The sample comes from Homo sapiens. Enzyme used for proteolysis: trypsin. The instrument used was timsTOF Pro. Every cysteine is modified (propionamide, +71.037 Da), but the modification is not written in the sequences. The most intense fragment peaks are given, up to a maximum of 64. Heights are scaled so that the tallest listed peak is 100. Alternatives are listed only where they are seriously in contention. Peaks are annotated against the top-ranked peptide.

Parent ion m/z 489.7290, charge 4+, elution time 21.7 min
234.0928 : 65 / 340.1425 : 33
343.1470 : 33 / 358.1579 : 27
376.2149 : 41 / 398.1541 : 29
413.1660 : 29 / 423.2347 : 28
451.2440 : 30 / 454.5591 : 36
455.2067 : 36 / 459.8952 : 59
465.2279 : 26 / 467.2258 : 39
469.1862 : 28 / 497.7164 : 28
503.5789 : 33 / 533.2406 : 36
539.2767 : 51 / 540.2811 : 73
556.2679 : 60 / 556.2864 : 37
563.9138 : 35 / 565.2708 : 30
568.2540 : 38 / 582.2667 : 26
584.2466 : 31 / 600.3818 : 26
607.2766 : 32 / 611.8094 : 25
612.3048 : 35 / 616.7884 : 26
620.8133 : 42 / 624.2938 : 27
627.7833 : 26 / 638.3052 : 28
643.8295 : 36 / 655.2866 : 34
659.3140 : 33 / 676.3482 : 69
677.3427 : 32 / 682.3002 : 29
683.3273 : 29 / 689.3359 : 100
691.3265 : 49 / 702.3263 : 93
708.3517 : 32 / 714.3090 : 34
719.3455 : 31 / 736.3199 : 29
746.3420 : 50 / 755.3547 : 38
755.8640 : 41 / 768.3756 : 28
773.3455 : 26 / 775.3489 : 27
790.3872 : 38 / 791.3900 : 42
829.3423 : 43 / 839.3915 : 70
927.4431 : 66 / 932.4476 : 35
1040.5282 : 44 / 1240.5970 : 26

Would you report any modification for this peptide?
Modifications to report: none.

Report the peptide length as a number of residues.
Residue count: 16.

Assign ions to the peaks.
376.21 y3 +TQK | 539.28 y4 +Y | 676.35 y5 +H | 790.39 y6 +N | 927.44 y7 +H | 1040.53 y8 +L | 556.29 y9++ +A | 1240.60 y10 +E | 620.81 y10++ | 689.34 y11++ +H | 459.90 y11+++ | 503.58 y12+++ +M | 659.31 y5-NH3 | 773.35 y6-NH3 | 611.81 y10-H2O++ | 612.30 y10-NH3++ | 746.34 y12-NH3++ | 839.39 y14-NH3++ | 234.09 a2 | 455.21 int SVMH | 469.19 int MHEA

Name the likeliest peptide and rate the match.
SCSVMHEALHNHYTQK
Estimated probability: 99%
Competing matches: nothing close

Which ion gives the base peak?
The ion at m/z 689.3359 is y11++, corresponding to the last 11 residues (HEALHNHYTQK), charge 2+.

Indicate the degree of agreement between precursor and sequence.
The theoretical m/z is 489.7267, which gives an error of +4.6 ppm.

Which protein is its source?
Immunoglobulin gamma-1 heavy chain (P0DOX5), residues 426 to 441 (other genes whose proteins hold it: 3).

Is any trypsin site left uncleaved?
Zero missed sites.